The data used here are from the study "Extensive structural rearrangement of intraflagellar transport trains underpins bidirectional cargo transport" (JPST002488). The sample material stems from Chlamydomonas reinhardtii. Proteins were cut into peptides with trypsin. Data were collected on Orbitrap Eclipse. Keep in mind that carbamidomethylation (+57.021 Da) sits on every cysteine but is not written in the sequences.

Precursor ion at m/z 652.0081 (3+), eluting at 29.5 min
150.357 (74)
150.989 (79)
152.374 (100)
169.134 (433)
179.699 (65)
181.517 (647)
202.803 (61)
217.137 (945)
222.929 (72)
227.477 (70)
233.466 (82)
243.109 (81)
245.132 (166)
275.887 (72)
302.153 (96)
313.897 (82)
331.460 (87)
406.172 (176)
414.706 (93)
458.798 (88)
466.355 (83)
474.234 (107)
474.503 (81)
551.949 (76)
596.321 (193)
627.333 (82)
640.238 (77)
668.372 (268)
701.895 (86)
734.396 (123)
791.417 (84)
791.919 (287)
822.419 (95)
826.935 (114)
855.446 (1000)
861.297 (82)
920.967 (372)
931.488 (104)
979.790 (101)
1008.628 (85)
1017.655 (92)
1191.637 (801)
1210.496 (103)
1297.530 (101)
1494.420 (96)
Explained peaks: 855.446 (y15^2+), 217.137 (a2), 1191.637 (y10), 920.967 (y16^2+), 596.321 (y10^2+), 406.172 (internal GANY), 245.132 (b2), 734.396 (y12^2+), 826.935 (y14^2+), 302.153 (b3), 791.417 (y13^2+), 243.109 (internal GAN)
Peptide matches: {"IMGANYIPGEKKDLYNK": "strong, 90%"}
Mods: none; Molecular formula: C88H140N22O26S; Theoretical neutral mass: 1953.0030 Da; Precursor error: -0.3 ppm; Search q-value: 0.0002; From protein: Elongation factor Tu, chloroplastic (CHLRE_12g516200v5, A8JHX9); Organism: Chlamydomonas reinhardtii; Observed mass: 1953.002 Da